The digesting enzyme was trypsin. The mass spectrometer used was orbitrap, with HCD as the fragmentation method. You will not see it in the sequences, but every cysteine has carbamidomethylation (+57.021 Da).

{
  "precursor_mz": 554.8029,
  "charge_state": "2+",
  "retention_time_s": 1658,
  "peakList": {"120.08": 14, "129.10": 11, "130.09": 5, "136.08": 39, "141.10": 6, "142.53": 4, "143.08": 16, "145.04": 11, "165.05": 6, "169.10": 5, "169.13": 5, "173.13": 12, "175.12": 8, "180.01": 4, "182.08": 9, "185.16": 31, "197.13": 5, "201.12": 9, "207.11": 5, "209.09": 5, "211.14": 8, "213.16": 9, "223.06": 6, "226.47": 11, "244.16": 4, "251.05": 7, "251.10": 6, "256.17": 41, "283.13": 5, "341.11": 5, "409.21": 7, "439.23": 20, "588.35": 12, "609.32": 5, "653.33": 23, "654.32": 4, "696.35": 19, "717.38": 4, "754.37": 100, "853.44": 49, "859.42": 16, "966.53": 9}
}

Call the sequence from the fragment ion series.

Charge 2+ and m/z 554.8029 put the neutral mass of the precursor at 1107.591 Da.

y-ion ladder, read starting at the C-terminus, from H2O plus a proton (19.018):
y1 175.12: +156.10 = R
y3 439.23: +264.11 = tentatively T + Y, order unknown
y5 653.33: +214.10 = tentatively D + V, order unknown
y6 754.37: +101.04 = T
y7 853.44: +99.07 = V
y8 966.53: +113.09 = L/I
The whole peptide (MH+) lies 142.07 above the last y ion, matching possibly A + A

With a proton (1.007) as the starting point, the b ladder from the N-terminus reads:
b2 143.08: +142.07 = possibly A + A
b3 256.17: +113.09 = L/I

Combined: <gap 142.07>LVT<gap 214.10><gap 264.11>R. These steps give only the mass of each gap. Mass does not tell L from I, so L stands for either.

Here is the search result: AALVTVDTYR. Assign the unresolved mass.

Gap 142.07 -> AA (142.074)
Gap 214.10 -> VD (214.095)
Gap 264.11 -> TY (264.111)
Total: 1107.592 Da calculated, 1107.591 Da from the precursor.

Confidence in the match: almost certain
Peak labels:
136.08 → imm Y
143.08 → b2
173.13 → VT-CO internal
175.12 → y1
185.16 → LV-CO internal
201.12 → VT internal
213.16 → LV internal
256.17 → b3
439.23 → y3
653.33 → y5
754.37 → y6
853.44 → y7
966.53 → y8